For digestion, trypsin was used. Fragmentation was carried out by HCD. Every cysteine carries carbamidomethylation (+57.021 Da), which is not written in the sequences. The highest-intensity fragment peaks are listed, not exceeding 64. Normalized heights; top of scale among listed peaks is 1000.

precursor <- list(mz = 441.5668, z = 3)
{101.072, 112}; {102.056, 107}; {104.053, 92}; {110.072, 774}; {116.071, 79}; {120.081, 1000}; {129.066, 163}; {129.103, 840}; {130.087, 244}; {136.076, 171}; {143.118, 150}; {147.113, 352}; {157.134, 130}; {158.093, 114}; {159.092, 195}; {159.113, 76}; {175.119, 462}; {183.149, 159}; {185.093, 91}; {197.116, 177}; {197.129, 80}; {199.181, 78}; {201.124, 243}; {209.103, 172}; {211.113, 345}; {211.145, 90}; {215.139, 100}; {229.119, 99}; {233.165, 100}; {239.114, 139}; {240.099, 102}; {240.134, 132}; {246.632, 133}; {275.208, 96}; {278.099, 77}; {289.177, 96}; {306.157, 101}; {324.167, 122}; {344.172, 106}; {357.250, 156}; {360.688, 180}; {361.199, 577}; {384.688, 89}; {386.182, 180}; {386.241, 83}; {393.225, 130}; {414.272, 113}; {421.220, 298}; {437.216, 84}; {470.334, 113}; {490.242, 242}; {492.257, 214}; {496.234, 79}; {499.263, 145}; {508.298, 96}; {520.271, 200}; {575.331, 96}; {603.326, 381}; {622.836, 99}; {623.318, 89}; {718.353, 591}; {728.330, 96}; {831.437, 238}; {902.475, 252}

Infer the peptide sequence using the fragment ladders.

The 3+ precursor ion, m/z 441.5668, has neutral mass 1321.679 Da.

From the C-terminus, the y series, with water plus one proton (19.018) as its origin:
y1 175.119: +156.101 = R
y2 361.199: +186.080 = W
y3 490.242: +129.043 = E
y4 603.326: +113.084 = L/I
y5 718.353: +115.027 = D
y6 831.437: +113.084 = L/I
y7 902.475: +71.038 = A
Delta (MH+ - last y): 420.21 = an unresolved gap

The b-ion series, read from the N-terminus, with a start of 1.007 (one proton):
b2 185.093: +184.086 = a gap, perhaps P + S
b4 421.220: +236.127 = a gap, perhaps H + V
b5 492.257: +71.037 = A

Sequence with mass gaps: <184.086><236.127>ALDLEWR. Leu and Ile weigh the same, so both are written L.

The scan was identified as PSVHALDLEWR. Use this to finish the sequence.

184.086 = PS (calculated 184.085)
236.127 = VH (calculated 236.127)
The peptide's calculated mass is 1321.678 Da.

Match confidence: 99%
Peaks accounted for: y(1) = 175.119; y(2) = 361.199; y(3) = 490.242; y(4) = 603.326; y(5) = 718.353; y(6) = 831.437; y(7) = 902.475; y(8)++ = 520.271; b(2) = 185.093; b(4) = 421.220; b(4)++ = 211.113; b(5) = 492.257; b(5)++ = 246.632; b(7)++ = 360.688; y(1)-NH3 = 158.093; y(2)-NH3 = 344.172; a(4) = 393.225; int LD-CO = 201.124; int HA = 209.103; int LD = 229.119; int SVH-H2O = 306.157; int SVH = 324.167; int HALD = 437.216; immonium E = 102.056; immonium H = 110.072; immonium W = 159.092